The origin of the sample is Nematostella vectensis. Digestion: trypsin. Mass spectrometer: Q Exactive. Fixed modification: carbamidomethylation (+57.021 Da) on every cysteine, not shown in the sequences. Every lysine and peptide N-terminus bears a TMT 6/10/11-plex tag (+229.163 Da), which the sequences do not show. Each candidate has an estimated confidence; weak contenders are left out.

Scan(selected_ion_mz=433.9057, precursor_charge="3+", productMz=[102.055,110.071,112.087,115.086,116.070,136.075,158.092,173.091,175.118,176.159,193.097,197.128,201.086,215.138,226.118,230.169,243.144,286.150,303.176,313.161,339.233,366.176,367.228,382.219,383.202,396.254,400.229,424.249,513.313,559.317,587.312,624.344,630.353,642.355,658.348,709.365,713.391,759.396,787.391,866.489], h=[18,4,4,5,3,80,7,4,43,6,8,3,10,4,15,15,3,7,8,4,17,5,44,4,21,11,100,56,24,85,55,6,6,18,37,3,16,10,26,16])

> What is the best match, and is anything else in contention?
HGYAELPQR (0.99)

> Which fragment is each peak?
Imm-E	102.06
Imm-H	110.07
Imm-R-NH3	112.09
Imm-Y	136.08
y1-NH3	158.09
int AE-CO	173.09
y1	175.12
int AE	201.09
int PQ	226.12
cleaved tag	230.17
y2-NH3	286.15
y2	303.18
a1	339.23
b1	367.23
y3-H2O	382.22
y3-NH3	383.20
a2	396.25
y3	400.23
b2	424.25
y4	513.31
a3	559.32
b3	587.31
y5-H2O	624.34
a4	630.35
y5	642.36
b4	658.35
y6	713.39
a5	759.40
b5	787.39